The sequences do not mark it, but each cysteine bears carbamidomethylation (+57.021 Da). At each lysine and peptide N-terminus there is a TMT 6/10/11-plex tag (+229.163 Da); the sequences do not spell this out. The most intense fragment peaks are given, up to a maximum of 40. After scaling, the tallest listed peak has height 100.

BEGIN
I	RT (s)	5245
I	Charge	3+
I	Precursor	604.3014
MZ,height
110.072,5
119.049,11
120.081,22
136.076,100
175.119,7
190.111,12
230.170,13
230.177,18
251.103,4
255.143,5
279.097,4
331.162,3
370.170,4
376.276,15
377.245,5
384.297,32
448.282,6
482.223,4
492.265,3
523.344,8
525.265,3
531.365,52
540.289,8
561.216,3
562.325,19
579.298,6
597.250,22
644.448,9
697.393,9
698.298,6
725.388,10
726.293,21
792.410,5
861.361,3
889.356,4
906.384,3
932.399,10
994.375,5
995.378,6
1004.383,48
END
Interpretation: FDSVNLEEACLER, probability 90%
Chemical formula: C74[13C]4H124N19[15N]O27S
Theoretical neutral mass: 1809.8770 Da
Mass error: +3.0 ppm
Explained intensity: 10%
Bonds covered: 4 of 12
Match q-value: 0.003
Source protein: Adenylate cyclase type 9 (ADCY9, O60503)
Residues: 95-107
Species: Homo sapiens
Measured neutral mass: 1809.882 Da
Peaks accounted for:
175.119  y1
492.265  b2
579.298  b3
792.410  b5
120.081  Imm-F
230.170  whole tag

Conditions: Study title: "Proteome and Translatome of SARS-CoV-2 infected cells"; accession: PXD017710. Species of origin: Homo sapiens. Digest: trypsin. These are HCD spectra acquired on Q Exactive HF.